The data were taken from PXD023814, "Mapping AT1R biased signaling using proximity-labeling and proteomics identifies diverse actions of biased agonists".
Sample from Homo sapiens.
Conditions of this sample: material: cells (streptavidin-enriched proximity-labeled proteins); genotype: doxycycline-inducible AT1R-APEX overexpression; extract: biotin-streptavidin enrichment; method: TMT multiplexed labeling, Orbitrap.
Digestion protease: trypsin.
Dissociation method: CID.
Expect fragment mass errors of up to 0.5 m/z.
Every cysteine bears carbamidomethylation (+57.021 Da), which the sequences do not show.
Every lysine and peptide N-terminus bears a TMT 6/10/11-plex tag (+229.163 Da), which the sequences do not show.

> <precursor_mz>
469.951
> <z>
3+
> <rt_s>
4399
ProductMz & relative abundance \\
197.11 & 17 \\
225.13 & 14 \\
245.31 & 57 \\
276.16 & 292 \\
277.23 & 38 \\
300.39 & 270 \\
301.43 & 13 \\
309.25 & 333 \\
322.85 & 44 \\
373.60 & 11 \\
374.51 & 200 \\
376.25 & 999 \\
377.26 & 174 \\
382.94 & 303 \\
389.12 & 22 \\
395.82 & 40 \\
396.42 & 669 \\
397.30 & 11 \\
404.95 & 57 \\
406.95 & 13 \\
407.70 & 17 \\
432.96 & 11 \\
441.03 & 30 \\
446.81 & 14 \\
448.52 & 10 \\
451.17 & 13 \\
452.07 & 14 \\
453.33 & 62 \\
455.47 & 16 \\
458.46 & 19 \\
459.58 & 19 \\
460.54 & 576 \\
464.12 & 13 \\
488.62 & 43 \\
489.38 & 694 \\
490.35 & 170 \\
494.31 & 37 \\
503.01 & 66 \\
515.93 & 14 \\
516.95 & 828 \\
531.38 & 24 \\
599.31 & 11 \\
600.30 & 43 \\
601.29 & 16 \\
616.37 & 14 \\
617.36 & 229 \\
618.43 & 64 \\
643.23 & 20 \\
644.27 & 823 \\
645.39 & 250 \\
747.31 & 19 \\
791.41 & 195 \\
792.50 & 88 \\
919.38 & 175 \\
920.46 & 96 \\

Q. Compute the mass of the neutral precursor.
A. 1406.831 Da, calculated as (m/z − 1.00728) × 3.

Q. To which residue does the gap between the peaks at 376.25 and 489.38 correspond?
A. The observed gap, 113.13, agrees with the residue mass of leucine or isoleucine (L/I), 113.08.

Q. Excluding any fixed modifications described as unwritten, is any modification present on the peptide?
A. None to report.

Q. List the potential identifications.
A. DWIFQLK
Assignment confidence: 98%

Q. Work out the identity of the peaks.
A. 245.31 is y2++, 309.25 is y3++, 376.25 is y1, 377.26 is y1 13C, 382.94 is y4++, 396.42 is b4++, 460.54 is b5++, 489.38 is y2, 490.35 is y2 13C, 516.95 is b6++, 531.38 is b2, 600.30 is y3-NH3, 601.29 is y3-NH3 13C, 617.36 is y3, 618.43 is y3 13C, 644.27 is b3, 645.39 is b3 13C, 791.41 is b4, 792.50 is b4 13C, 919.38 is b5, 920.46 is b5 13C

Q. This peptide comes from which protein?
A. Netrin receptor UNC5B (UNC5B, Q8IZJ1), residues 632 to 638.